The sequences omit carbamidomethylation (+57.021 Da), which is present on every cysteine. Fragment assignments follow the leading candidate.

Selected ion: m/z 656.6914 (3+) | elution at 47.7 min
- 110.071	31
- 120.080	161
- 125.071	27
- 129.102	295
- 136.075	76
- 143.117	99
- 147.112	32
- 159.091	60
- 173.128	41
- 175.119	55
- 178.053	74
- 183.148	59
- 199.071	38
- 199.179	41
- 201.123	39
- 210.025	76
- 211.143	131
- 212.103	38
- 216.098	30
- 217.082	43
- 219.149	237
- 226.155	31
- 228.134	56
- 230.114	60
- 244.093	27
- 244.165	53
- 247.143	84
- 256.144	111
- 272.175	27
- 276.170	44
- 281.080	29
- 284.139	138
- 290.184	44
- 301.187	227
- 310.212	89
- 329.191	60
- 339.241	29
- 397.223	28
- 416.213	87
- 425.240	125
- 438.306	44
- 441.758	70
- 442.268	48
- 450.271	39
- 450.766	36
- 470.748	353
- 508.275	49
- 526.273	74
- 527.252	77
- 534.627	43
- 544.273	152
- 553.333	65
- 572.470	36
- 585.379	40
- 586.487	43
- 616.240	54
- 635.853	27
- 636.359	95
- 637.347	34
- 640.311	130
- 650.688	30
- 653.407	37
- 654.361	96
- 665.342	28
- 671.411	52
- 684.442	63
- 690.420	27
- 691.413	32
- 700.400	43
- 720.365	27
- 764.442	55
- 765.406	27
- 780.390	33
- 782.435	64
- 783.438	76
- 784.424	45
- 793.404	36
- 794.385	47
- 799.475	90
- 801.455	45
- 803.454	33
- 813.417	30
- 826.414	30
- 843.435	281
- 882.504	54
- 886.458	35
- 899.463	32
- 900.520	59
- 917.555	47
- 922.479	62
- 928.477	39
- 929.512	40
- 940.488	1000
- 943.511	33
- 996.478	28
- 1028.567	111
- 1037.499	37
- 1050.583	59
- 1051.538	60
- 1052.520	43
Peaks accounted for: y1 147.11, y2 244.17, y3 301.19, y4 416.21, y5 544.27, y7 843.44, y8 940.49, y8 2+ 470.75, b2 247.14, b5 585.38, b6 684.44, b7 799.48, b8 900.52, b8 2+ 450.77, b9 1028.57, y1-H2O 129.10, y2-H2O 226.16, y5-NH3 527.25, y7-NH3 826.41, y8-H2O 922.48, b4-NH3 2+ 228.13, b7-NH3 782.44, b8-H2O 882.50, b8-H2O 2+ 441.76, a2 219.15, parent-H2O 3+ 650.69, internal PL-CO 183.15, internal DT-H2O 199.07, internal PL 211.14, internal TQ-H2O 212.10, internal QD-CO 216.10, internal DT 217.08, internal TQ 230.11, internal QD 244.09, internal PW-CO 256.14, internal FK 276.17, internal PW 284.14, internal PLV 310.21, internal KPL 339.24, internal PWL 397.22, internal PLVD 425.24, internal KPLV 438.31, internal PWLQD 640.31, Imm-F 120.08, Imm-W 159.09
First choice: VFKPLVDTQPWLQDGPK
Posterior probability: 0.99
Next best: none in contention
Modified residues: none
Monoisotopic mass: 1967.0516 Da
Source protein: LIM domain-containing protein 1 (Limd1, Q9QXD8)
Taxon: Mus musculus
Measured neutral mass: 1967.052 Da
Order not fixed by the main ion series: V1-F2, K3-L5, W11-L12

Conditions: Biological source: Mus musculus. Sample conditions: material: keratinocytes; genotype: Cre-inducible TurboID-MAP3K1 transgenic. Digestion was done with trypsin. The instrument was Orbitrap Eclipse, and the fragmentation method was HCD.